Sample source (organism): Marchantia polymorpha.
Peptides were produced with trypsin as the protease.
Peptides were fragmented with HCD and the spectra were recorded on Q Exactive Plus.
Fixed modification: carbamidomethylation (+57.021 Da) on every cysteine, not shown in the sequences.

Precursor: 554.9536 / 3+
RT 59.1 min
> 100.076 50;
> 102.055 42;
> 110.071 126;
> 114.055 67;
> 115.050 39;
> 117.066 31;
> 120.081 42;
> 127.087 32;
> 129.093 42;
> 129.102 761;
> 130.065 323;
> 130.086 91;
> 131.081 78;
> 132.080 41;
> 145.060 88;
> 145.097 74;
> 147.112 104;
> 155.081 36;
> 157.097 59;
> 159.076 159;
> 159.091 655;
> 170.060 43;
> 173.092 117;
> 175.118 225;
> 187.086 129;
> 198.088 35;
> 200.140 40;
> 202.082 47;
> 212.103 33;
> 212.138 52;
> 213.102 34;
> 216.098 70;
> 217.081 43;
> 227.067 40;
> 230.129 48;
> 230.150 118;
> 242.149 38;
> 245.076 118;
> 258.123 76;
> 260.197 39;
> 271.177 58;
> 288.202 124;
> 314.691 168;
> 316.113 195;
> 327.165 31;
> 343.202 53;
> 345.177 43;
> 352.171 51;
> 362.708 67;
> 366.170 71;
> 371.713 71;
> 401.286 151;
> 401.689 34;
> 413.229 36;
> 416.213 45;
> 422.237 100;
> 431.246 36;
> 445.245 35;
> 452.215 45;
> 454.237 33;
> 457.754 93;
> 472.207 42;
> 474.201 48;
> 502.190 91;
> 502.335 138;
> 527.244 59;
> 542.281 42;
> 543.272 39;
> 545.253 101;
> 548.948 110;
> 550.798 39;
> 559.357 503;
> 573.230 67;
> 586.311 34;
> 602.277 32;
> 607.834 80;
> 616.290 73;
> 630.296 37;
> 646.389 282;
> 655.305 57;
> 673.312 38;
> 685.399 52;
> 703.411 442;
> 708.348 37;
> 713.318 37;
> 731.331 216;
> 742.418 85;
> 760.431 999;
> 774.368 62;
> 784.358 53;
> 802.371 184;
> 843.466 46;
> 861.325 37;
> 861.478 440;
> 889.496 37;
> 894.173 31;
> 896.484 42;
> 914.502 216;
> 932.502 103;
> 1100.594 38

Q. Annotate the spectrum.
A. 102.055: imm. E | 115.050: internal-GG | 117.066: internal-GS-CO | 131.081: internal-TG-CO | 145.060: internal-GS | 159.076: internal-TG | 159.091: imm. W | 173.092: b3++ | 175.118: y1+ | 198.088: internal-TGG-H2O | 202.082: internal-GGS | 212.138: b2-H2O+ | 216.098: internal-TGG | 217.081: internal-DE-CO | 227.067: internal-DE-H2O | 230.129: internal-AW-CO | 230.150: b2+ | 245.076: internal-DE | 258.123: internal-AW | 271.177: y2-NH3+ | 288.202: y2+ | 314.691: y6-H2O++ | 316.113: internal-DEA | 327.165: b3-H2O+ | 343.202: y7-H2O++ | 345.177: b3+ | 366.170: b6++ | 371.713: y8-H2O++ | 401.286: y3+ | 401.689: b7++ | 422.237: y9-H2O++ | 431.246: y9++ | 452.215: b8++ | 457.754: y10-H2O++ | 472.207: b9-NH3++ | 502.190: internal-DEAW | 502.335: y4+ | 527.244: b5-H2O+ | 545.253: b5+ | 548.948: parent-H2O+++ | 550.798: y11-H2O++ | 559.357: y5+ | 586.311: y12-H2O++ | 646.389: y6+ | 685.399: y7-H2O+ | 703.411: y7+ | 708.348: y14-H2O++ | 713.318: b6-H2O+ | 731.331: b6+ | 742.418: y8-H2O+ | 760.431: y8+ | 784.358: b7-H2O+ | 802.371: b7+ | 843.466: y9-H2O+ | 861.478: y9+ | 914.502: y10-H2O+ | 932.502: y10+ | 1100.594: y11-H2O+

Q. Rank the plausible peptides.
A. TKDEAWATGGSGTLLR - 98%

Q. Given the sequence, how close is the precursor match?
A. The calculated m/z comes out at 554.9530, for an error of +1.0 ppm.

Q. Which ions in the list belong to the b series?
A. b2, b3, b5, b6, b7 and b8.